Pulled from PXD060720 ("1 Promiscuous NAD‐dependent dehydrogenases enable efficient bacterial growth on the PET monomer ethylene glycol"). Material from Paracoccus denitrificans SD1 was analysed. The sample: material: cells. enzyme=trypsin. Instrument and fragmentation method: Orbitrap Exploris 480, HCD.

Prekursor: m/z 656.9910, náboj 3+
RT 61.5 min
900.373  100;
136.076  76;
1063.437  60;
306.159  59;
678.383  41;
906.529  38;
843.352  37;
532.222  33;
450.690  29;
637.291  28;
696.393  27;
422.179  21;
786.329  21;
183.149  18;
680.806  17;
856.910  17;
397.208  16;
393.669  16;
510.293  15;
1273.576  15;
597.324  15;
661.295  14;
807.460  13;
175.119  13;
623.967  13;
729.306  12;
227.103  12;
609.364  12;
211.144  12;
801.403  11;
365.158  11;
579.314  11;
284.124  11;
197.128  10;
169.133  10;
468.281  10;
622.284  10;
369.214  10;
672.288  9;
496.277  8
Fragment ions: imm(Y) (136.08) | a_2 (169.13) | y_1 (175.12) | int(PI-CO) (183.15) | b_2 (197.13) | int(PI) (211.14) | int(PE) (227.10) | int(PEG) (284.12) | y_2 (306.16) | y_7(2+) (365.16) | y_8(2+) (393.67) | int(PEGL) (397.21) | y_9(2+) (422.18) | y_10(2+) (450.69) | a_5 (468.28) | b_5 (496.28) | int(PEGLL) (510.29) | y_11(2+) (532.22) | int(PEGLLS) (597.32) | b_6 (609.36) | y_19(3+) (623.97) | y_13(2+) (637.29) | y_6 (672.29) | b_7-H2O (678.38) | y_14(2+) (680.81) | b_7 (696.39) | y_7 (729.31) | y_8 (786.33) | y_9 (843.35) | y_10 (900.37) | b_9 (906.53) | y_11 (1063.44) | y_13 (1273.58)
Best hit: VPEGLLSPIYGGGGGGHDMR (99%)
Formula: C85H133N25O27S
Calculated monoisotopic mass: 1967.9523 Da
Precursor mass error: -0.6 ppm
Share of listed intensity explained: 91%
Organism: Paracoccus denitrificans
Measured neutral mass: 1967.951 Da